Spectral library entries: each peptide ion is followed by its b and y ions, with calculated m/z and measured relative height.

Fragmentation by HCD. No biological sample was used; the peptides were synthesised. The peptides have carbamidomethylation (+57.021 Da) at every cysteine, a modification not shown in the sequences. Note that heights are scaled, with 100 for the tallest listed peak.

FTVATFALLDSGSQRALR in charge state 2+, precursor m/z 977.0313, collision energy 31
1. 1778.94/11 <b17>
2. 1433.79/12 <y13>
3. 1286.72/8 <y12>
4. 1215.68/11 <y11>
5. 1079.58/11 <b10>
6. 989.51/17 <y9>
7. 874.49/100 <y8>
8. 852.97/9 <y16²⁺>
9. 767.92/12 <y14²⁺>
10. 738.38/12 <b7>
11. 717.40/9 <y13²⁺>
12. 520.28/22 <b5>
13. 348.19/18 <b3>
14. 288.20/11 <y2>
15. 249.12/14 <b2>
16. 175.12/61 <y1>

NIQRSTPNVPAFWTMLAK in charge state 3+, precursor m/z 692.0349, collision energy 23
1. 1064.56/72 <y9>
2. 1010.54/46 <b9>
3. 967.51/9 <y8>
4. 923.99/12 <y16²⁺>
5. 911.47/21 <b8>
6. 896.47/11 <y7>
7. 749.40/9 <y6>
8. 738.39/1 <y13²⁺>
9. 700.37/18 <b6>
10. 687.87/8 <y12²⁺>
11. 599.33/1 <b5>
12. 589.82/4 <b11²⁺>
13. 582.32/4 <y10²⁺>
14. 563.32/3 <y5>
15. 554.30/7 <b10²⁺>
16. 532.78/100 <y9²⁺>
17. 512.29/1 <b4>
18. 505.77/47 <b9²⁺>
19. 462.27/1 <y4>
20. 456.24/28 <b8²⁺>
21. 448.74/3 <y7²⁺>
22. 399.22/4 <b7²⁺>
23. 228.13/7 <b2>
24. 147.11/3 <y1>

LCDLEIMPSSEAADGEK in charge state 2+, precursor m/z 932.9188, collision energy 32
1. 1591.72/5 <y15>
2. 1476.69/4 <y14>
3. 1363.60/12 <y13>
4. 1346.60/1 <b12>
5. 1234.56/22 <y12>
6. 1121.48/47 <y11>
7. 990.44/100 <y10>
8. 893.38/7 <y9>
9. 876.38/1 <y16²⁺>
10. 875.40/3 <b7>
11. 806.35/7 <y8>
12. 744.36/7 <b6>
13. 719.32/4 <y7>
14. 631.28/25 <b5>
15. 590.28/14 <y6>
16. 519.24/10 <y5>
17. 502.23/11 <b4>
18. 495.72/1 <y10²⁺>
19. 448.20/12 <y4>
20. 389.15/69 <b3>
21. 333.18/11 <y3>
22. 276.16/1 <y2>
23. 274.12/19 <b2>
24. 147.11/3 <y1>

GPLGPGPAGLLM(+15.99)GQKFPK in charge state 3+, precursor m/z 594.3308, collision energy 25
1. 930.54/6 <b11>
2. 851.44/15 <y7>
3. 817.46/20 <b10>
4. 813.96/31 <y16²⁺>
5. 769.41/23 <b16²⁺>
6. 757.41/100 <y15²⁺>
7. 728.90/83 <y14²⁺>
8. 680.38/5 <y13²⁺>
9. 651.87/11 <y12²⁺>
10. 647.35/5 <b8>
11. 576.31/15 <b7>
12. 482.77/5 <y8²⁺>
13. 479.26/4 <b6>
14. 426.23/13 <y7²⁺>
15. 391.23/4 <y3>
16. 352.71/4 <y6²⁺>
17. 325.19/36 <b4>
18. 268.17/39 <b3>
19. 244.17/24 <y2>
20. 155.08/44 <b2>
21. 147.11/10 <y1>

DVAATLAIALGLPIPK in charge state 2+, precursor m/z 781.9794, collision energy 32
1. 1348.86/3 <y14>
2. 1206.78/23 <y12>
3. 1105.73/23 <y11>
4. 996.57/6 <b11>
5. 992.65/62 <y10>
6. 939.55/3 <b10>
7. 921.61/49 <y9>
8. 826.47/6 <b9>
9. 808.53/47 <y8>
10. 755.43/7 <b8>
11. 737.49/24 <y7>
12. 642.35/12 <b7>
13. 571.31/10 <b6>
14. 567.39/15 <y5>
15. 458.22/9 <b5>
16. 454.30/53 <y4>
17. 357.18/9 <b4>
18. 286.14/32 <b3>
19. 244.17/100 <y2>
20. 215.10/21 <b2>
21. 147.11/8 <y1>

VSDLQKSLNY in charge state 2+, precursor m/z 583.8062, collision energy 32
1. 1067.54/53 <y9>
2. 985.53/11 <b9>
3. 980.50/47 <y8>
4. 871.49/24 <b8>
5. 865.48/23 <y7>
6. 758.40/35 <b7>
7. 752.39/55 <y6>
8. 624.34/84 <y5>
9. 543.28/26 <b5>
10. 496.24/7 <y4>
11. 415.22/14 <b4>
12. 409.21/7 <y3>
13. 302.13/98 <b3>
14. 296.12/53 <y2>
15. 187.11/78 <b2>
16. 182.08/100 <y1>

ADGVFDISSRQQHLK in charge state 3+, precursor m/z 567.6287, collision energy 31
1. 1211.65/1 <y10>
2. 1096.62/1 <y9>
3. 983.54/2 <y8>
4. 896.51/1 <y7>
5. 815.42/15 <y14²⁺>
6. 809.47/1 <y6>
7. 777.89/1 <b14²⁺>
8. 757.91/43 <y13²⁺>
9. 729.40/7 <y12²⁺>
10. 721.34/1 <b13²⁺>
11. 679.86/100 <y11²⁺>
12. 653.37/1 <y5>
13. 606.33/17 <y10²⁺>
14. 548.81/17 <y9²⁺>
15. 525.31/1 <y4>
16. 492.27/5 <y8²⁺>
17. 490.23/1 <b5>
18. 448.76/1 <y7²⁺>
19. 397.26/2 <y3>
20. 343.16/3 <b4>
21. 260.20/4 <y2>
22. 244.09/14 <b3>
23. 187.07/14 <b2>
24. 147.11/3 <y1>